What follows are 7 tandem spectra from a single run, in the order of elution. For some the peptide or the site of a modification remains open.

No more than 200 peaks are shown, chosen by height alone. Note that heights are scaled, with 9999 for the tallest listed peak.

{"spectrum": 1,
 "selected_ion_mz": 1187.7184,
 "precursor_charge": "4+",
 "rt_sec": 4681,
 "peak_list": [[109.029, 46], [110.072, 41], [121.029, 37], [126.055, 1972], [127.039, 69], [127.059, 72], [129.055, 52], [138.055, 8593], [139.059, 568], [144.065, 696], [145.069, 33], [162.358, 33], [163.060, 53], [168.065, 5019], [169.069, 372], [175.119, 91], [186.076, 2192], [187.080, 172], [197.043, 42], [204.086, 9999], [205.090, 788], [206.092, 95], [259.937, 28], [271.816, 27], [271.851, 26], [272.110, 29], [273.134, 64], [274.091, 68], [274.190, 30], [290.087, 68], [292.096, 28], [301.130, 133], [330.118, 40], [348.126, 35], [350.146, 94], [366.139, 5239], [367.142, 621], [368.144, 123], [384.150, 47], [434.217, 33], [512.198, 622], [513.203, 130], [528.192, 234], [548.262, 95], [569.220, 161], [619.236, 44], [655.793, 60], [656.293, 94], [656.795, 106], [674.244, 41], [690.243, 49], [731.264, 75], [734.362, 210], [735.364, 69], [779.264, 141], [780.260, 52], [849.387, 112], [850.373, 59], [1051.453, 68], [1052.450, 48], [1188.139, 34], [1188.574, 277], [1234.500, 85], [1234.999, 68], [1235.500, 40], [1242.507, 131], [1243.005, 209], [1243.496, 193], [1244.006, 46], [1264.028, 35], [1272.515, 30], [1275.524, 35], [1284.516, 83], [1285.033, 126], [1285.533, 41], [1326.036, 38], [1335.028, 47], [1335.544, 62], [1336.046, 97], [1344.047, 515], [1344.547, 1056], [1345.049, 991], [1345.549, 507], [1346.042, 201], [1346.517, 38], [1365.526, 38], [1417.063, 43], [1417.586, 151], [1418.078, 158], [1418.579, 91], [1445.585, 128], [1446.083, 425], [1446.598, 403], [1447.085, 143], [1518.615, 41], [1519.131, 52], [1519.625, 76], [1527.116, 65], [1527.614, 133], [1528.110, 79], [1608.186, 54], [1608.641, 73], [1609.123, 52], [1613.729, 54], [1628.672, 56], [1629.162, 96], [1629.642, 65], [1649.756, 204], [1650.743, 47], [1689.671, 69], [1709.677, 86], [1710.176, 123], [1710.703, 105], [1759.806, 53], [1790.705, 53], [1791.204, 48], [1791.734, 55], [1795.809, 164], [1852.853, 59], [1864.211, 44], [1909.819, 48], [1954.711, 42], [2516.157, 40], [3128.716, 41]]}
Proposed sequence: HYSC(cam)AC(cam)PSGWNLSDDSVNC(cam)VR, glycosylated (about 2264 Da of glycan, composition uncertain) [0.90]
Fragment ions:
- 734.362: y(6)
- 849.387: y(7)
- 301.130: b(2)
- 779.264: b(6)
- 138.055: HexNAc fragment
- 144.065: HexNAc fragment
- 168.065: HexNAc-2H2O
- 186.076: HexNAc-H2O
- 204.086: HexNAc
- 366.139: HexHexNAc
- 512.198: HexHexNAcFuc
- 528.192: Hex2HexNAc
- 1242.507: Y0++
- 1344.047: Y1++
- 1445.585: Y2++
- 139.059: HexNAc fragment 13C
- 145.069: HexNAc fragment 13C
- 169.069: HexNAc-2H2O 13C
- 187.080: HexNAc-H2O 13C
- 205.090: HexNAc 13C
- 206.092: HexNAc 13C2
- 367.142: HexHexNAc 13C
- 368.144: HexHexNAc 13C2
- 513.203: HexHexNAcFuc 13C
- 735.364: y(6) 13C
- 1243.005: Y0++ 13C
- 1243.496: Y0++ 13C2
- 1244.006: Y0++ 13C3
- 1344.547: Y1++ 13C
- 1345.049: Y1++ 13C2
- 1345.549: Y1++ 13C3
- 1446.083: Y2++ 13C

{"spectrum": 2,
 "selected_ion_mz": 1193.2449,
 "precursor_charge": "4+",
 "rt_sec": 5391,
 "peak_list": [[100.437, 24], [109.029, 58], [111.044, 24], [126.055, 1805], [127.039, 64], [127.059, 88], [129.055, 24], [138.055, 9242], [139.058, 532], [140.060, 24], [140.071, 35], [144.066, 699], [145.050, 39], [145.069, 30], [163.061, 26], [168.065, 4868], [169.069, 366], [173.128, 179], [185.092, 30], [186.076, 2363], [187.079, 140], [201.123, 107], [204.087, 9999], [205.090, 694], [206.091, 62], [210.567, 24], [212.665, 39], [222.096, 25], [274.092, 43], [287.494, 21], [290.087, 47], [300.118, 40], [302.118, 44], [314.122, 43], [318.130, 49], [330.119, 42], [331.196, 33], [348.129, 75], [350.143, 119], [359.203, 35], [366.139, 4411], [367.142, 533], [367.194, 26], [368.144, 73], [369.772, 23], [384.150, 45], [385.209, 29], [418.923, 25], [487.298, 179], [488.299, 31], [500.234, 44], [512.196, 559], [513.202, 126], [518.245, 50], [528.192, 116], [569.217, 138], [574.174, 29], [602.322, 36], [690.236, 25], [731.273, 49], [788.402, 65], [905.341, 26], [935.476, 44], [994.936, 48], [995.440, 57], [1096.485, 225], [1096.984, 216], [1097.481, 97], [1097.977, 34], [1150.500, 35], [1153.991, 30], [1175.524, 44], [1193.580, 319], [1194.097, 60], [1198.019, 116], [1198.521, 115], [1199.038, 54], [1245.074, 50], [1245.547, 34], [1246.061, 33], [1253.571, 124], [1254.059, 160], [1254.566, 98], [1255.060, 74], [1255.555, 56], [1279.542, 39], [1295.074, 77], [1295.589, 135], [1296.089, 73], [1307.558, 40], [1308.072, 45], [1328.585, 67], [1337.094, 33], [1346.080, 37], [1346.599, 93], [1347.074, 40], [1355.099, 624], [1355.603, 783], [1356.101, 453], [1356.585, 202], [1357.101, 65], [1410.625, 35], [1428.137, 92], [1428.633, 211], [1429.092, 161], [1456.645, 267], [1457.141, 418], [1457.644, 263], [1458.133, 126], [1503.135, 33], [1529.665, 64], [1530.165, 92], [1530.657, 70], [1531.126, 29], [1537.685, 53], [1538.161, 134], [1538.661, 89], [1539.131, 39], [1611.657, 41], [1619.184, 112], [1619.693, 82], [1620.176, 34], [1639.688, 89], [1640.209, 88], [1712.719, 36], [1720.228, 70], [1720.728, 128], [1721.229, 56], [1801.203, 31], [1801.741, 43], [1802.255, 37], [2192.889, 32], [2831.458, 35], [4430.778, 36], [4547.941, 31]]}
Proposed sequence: no reliable match

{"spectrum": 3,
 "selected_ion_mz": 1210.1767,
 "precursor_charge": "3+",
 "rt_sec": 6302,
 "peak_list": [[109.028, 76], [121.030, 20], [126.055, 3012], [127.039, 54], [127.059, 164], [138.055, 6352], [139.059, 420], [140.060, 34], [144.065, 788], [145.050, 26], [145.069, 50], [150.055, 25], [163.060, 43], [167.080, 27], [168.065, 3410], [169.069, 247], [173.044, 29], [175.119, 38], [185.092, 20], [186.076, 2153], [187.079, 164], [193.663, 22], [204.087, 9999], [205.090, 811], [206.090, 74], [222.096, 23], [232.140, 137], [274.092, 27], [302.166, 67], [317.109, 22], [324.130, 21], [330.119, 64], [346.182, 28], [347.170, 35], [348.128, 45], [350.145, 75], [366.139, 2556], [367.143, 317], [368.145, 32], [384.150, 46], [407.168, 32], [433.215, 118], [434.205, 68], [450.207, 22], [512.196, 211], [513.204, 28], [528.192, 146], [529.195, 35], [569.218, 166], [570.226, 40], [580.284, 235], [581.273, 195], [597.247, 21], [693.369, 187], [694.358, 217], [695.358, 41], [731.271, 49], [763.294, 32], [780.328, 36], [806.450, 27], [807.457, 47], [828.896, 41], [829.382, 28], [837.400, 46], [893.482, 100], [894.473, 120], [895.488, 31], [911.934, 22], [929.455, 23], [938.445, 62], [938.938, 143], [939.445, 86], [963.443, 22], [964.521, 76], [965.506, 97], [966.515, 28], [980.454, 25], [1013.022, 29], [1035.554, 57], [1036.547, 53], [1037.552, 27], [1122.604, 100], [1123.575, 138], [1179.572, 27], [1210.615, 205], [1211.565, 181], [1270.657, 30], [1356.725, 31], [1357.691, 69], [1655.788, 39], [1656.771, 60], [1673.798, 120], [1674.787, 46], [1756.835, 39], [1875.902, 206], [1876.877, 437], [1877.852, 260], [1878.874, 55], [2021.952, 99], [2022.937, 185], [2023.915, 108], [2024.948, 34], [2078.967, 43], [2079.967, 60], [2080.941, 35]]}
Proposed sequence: unidentified

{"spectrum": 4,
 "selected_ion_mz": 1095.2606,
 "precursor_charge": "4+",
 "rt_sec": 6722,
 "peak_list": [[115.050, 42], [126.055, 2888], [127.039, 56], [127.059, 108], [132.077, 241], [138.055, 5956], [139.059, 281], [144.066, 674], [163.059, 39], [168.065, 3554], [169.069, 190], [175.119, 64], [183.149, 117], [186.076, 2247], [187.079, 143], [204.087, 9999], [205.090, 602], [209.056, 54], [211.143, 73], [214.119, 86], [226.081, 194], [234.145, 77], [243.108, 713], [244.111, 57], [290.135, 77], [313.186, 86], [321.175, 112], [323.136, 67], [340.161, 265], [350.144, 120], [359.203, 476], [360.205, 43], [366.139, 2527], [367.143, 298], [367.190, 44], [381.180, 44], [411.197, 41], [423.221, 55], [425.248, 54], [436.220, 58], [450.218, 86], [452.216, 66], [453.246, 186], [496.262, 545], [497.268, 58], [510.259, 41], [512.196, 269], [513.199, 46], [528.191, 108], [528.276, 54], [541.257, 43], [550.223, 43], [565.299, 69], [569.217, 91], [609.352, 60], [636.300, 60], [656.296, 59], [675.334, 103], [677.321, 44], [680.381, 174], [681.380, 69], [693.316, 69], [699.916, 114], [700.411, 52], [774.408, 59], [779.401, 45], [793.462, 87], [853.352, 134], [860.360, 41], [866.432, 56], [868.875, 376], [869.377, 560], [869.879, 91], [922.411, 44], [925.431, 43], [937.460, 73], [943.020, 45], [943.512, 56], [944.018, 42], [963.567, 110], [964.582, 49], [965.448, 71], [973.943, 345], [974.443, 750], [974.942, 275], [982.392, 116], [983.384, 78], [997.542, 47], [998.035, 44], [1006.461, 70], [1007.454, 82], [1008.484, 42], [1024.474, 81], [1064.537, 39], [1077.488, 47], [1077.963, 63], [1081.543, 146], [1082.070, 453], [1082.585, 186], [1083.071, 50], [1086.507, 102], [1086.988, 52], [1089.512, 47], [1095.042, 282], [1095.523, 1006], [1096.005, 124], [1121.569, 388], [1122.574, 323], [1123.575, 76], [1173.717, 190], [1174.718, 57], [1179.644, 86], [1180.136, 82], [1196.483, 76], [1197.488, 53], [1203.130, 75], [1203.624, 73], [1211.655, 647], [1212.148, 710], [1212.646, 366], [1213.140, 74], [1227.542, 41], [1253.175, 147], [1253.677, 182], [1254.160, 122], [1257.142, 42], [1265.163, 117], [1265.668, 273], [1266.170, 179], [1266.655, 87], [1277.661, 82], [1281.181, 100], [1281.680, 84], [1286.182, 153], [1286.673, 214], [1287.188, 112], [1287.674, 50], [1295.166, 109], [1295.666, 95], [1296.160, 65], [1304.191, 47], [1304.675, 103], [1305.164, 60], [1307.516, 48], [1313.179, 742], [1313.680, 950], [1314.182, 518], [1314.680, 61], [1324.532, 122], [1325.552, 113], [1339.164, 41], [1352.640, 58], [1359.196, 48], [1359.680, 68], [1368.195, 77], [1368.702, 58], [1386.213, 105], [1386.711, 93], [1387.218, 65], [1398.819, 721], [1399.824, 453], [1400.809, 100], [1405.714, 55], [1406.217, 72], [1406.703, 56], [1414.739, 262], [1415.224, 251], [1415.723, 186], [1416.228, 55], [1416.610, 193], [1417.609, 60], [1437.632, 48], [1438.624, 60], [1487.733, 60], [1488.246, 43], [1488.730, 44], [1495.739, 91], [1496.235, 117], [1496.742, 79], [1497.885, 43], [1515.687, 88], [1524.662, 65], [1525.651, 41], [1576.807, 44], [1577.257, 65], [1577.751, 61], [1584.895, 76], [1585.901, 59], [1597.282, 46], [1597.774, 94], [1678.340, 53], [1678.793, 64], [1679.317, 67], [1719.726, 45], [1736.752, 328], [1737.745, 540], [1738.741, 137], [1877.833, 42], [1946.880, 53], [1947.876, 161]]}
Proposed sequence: NQSVVM(ox)YSVPQPLGIIAIHPSR plus an N-glycan near 1956 Da; its composition is open [0.90]
Fragment ions:
- 359.203: y(3)
- 496.262: y(4)
- 680.381: y(6)
- 963.567: y(9)
- 1173.717: y(11)
- 1398.819: y(13)
- 699.916: y(13)++
- 243.108: b(2)
- 1082.070: y(20)-NH3++
- 226.081: b(2)-NH3
- 138.055: HexNAc fragment
- 144.066: HexNAc fragment
- 168.065: HexNAc-2H2O
- 186.076: HexNAc-H2O
- 204.087: HexNAc
- 366.139: HexHexNAc
- 512.196: HexHexNAcFuc
- 528.191: Hex2HexNAc
- 1211.655: Y0++
- 1313.179: Y1++
- 1386.213: Y1+Fuc++
- 1414.739: Y2++
- 183.149: int PL-CO
- 211.143: int PL
- 139.059: HexNAc fragment 13C
- 169.069: HexNAc-2H2O 13C
- 187.079: HexNAc-H2O 13C
- 205.090: HexNAc 13C
- 244.111: b(2) 13C
- 360.205: y(3) 13C
- 367.143: HexHexNAc 13C
- 497.268: y(4) 13C
- 513.199: HexHexNAcFuc 13C
- 681.380: y(6) 13C
- 1174.718: y(11) 13C
- 1212.148: Y0++ 13C
- 1212.646: Y0++ 13C2
- 1213.140: Y0++ 13C3
- 1313.680: Y1++ 13C
- 1314.182: Y1++ 13C2
- 1314.680: Y1++ 13C3
- 1386.711: Y1+Fuc++ 13C
- 1387.218: Y1+Fuc++ 13C2
- 1399.824: y(13) 13C

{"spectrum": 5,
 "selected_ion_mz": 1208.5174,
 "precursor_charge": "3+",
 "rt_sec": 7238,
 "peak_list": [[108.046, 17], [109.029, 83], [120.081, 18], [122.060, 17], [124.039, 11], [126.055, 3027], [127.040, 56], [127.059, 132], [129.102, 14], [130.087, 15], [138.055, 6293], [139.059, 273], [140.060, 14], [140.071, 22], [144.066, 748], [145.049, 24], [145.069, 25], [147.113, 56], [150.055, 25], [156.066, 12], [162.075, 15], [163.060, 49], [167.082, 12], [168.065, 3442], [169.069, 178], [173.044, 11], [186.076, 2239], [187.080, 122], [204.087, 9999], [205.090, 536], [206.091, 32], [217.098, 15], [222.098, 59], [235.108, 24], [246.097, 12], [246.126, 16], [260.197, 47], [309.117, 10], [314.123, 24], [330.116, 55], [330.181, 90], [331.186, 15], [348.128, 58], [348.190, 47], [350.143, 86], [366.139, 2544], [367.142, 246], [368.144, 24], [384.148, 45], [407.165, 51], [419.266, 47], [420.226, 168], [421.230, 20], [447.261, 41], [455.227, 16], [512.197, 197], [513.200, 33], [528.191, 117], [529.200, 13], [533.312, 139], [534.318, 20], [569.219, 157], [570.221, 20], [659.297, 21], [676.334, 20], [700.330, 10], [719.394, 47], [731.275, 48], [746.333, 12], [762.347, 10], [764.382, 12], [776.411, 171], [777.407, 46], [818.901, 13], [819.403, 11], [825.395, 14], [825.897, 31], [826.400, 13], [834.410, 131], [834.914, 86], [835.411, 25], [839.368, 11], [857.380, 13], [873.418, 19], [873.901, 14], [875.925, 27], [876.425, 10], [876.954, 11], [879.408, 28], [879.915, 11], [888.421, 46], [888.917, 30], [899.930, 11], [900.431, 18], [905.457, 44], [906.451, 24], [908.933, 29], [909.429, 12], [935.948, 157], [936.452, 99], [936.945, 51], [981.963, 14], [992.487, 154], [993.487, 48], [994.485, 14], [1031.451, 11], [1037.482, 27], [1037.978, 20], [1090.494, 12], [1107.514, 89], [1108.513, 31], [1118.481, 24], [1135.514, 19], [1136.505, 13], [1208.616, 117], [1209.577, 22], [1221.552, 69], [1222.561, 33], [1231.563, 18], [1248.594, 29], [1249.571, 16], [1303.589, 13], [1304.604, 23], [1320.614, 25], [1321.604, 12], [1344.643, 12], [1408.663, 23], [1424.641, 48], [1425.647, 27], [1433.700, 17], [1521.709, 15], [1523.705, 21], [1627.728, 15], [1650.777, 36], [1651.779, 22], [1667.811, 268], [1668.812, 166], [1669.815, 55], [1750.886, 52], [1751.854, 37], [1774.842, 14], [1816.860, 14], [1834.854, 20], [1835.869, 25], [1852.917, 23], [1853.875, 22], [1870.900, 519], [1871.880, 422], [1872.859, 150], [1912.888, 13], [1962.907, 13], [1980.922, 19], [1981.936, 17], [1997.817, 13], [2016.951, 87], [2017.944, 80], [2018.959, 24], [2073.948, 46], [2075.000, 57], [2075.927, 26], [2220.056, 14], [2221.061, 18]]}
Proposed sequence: FSLVNDSEGWLC(cam)IK carrying about 1956 Da of N-glycan of unsettled composition [0.90]
Fragment ions:
- 420.226: y(3)
- 533.312: y(4)
- 776.411: y(6)
- 992.487: y(8)
- 129.102: y(1)-H2O
- 138.055: HexNAc fragment
- 144.066: HexNAc fragment
- 168.065: HexNAc-2H2O
- 186.076: HexNAc-H2O
- 204.087: HexNAc
- 366.139: HexHexNAc
- 512.197: HexHexNAcFuc
- 528.191: Hex2HexNAc
- 834.410: Y0++
- 935.948: Y1++
- 1667.811: Y0
- 1870.900: Y1
- 139.059: HexNAc fragment 13C
- 140.060: HexNAc fragment 13C2
- 145.069: HexNAc fragment 13C
- 169.069: HexNAc-2H2O 13C
- 187.080: HexNAc-H2O 13C
- 205.090: HexNAc 13C
- 206.091: HexNAc 13C2
- 367.142: HexHexNAc 13C
- 368.144: HexHexNAc 13C2
- 421.230: y(3) 13C
- 513.200: HexHexNAcFuc 13C
- 534.318: y(4) 13C
- 834.914: Y0++ 13C
- 835.411: Y0++ 13C2
- 936.452: Y1++ 13C
- 993.487: y(8) 13C
- 994.485: y(8) 13C2
- 1668.812: Y0 13C
- 1669.815: Y0 13C2

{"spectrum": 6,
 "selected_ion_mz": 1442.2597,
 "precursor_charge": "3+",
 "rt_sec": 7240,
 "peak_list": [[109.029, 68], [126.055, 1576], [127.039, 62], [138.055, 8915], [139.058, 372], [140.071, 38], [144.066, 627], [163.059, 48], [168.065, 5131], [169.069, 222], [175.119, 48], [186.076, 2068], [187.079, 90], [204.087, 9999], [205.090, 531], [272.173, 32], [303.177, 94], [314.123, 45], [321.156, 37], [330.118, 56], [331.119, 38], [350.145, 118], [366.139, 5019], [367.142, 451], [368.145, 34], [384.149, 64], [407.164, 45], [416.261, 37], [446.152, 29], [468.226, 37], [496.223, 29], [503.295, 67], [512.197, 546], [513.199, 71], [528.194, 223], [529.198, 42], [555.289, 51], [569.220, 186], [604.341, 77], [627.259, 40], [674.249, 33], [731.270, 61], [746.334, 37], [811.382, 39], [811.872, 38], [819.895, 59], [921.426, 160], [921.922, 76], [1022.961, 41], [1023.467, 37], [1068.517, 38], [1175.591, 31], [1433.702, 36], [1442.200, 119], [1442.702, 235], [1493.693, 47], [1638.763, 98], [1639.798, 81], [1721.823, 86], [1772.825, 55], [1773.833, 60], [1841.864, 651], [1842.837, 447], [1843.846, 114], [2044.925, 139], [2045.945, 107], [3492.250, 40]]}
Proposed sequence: unidentified

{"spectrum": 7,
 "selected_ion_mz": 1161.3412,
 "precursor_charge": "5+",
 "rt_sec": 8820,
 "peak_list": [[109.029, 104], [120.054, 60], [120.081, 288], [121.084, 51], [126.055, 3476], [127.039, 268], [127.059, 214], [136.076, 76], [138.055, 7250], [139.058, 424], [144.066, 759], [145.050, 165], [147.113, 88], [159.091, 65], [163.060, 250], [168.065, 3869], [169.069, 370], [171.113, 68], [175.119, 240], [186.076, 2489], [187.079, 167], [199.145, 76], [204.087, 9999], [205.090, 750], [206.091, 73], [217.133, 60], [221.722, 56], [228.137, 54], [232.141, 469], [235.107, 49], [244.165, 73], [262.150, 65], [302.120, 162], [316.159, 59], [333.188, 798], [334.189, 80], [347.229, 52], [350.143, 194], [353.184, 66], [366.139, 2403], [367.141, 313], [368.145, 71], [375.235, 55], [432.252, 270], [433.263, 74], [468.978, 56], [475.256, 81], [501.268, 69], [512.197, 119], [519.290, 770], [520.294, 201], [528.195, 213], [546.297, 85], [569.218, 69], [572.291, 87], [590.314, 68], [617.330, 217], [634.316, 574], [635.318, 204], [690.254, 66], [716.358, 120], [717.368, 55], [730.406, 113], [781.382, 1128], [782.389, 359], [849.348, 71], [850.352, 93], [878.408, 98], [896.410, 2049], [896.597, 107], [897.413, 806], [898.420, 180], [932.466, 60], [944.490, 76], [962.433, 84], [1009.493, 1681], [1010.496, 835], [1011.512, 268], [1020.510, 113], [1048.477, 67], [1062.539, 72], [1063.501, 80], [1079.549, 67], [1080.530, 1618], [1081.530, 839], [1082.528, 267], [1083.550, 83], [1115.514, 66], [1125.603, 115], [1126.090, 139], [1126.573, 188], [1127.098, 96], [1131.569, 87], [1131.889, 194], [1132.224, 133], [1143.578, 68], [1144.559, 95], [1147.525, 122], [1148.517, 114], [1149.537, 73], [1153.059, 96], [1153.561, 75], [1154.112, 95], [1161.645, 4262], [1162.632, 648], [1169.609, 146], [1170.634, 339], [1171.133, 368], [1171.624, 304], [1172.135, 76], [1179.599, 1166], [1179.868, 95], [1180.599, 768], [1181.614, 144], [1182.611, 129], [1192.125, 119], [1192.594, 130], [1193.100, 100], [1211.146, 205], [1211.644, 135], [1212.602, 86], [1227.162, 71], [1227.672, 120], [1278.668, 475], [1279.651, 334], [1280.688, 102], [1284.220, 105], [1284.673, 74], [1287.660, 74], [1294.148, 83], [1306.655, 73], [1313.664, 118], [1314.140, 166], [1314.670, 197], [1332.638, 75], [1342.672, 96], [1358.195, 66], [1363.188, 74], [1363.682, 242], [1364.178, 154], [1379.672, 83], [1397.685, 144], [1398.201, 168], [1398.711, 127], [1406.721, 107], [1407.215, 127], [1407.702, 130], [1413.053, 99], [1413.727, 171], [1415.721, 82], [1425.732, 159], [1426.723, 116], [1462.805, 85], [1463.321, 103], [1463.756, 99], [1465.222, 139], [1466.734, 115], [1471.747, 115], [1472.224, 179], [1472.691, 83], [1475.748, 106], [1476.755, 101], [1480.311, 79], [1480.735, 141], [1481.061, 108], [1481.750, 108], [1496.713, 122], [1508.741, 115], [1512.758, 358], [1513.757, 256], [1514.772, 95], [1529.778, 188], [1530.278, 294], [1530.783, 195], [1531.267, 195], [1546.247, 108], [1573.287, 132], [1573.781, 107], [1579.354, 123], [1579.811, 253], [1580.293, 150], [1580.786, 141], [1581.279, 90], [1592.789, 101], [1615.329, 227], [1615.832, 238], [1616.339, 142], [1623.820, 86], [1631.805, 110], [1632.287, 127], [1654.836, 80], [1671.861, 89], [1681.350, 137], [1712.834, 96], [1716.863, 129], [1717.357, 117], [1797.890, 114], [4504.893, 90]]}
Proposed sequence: no reliable match

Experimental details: Species sampled: Mus musculus. The sample: genotype: wild type; material: kidney; extract: integral membrane fraction (carbonate-extracted); time: adult. Digested with trypsin.